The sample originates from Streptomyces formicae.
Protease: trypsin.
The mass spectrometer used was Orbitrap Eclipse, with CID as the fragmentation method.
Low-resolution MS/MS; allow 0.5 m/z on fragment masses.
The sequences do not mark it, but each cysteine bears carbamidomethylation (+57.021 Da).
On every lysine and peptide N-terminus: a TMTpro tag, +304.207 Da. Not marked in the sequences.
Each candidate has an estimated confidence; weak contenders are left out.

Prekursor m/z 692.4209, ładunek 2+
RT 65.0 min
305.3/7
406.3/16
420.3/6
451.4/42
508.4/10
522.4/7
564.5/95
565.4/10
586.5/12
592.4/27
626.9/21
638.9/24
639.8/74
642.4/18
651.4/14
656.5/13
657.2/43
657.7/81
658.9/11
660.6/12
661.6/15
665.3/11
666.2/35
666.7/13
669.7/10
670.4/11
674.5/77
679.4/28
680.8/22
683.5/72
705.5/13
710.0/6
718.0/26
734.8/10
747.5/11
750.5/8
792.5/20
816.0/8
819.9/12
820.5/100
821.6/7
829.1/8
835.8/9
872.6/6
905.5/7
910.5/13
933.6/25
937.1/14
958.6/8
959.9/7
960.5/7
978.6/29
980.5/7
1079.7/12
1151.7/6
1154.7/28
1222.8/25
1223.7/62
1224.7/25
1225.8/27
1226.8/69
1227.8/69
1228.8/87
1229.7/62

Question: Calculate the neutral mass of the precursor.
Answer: A neutral mass of 1382.827 Da follows from (m/z − 1.00728) × 2.

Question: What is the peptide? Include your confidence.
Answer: TGELDLK
Est. probability: 99%

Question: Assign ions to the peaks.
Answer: b1 at 406.3; y1 at 451.4; y2 at 564.5; y2 isotope at 565.4; b3 at 592.4; y3 at 679.4; precursor-H2O++ at 683.5; b4 at 705.5; y4 at 792.5; b5 at 820.5; b5 isotope at 821.6; a6 at 905.5; b6 at 933.6; y6-H2O at 960.5; y6 at 978.6

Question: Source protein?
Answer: Alpha-N-acetylglucosaminidase (KY5_6565c, A0A291QJF1), residues 456 to 462.

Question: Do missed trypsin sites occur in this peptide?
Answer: Zero.

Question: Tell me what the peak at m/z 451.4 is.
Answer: The ion y1 gives the peak at m/z 451.4; it corresponds to the last residue (K), charge 1+.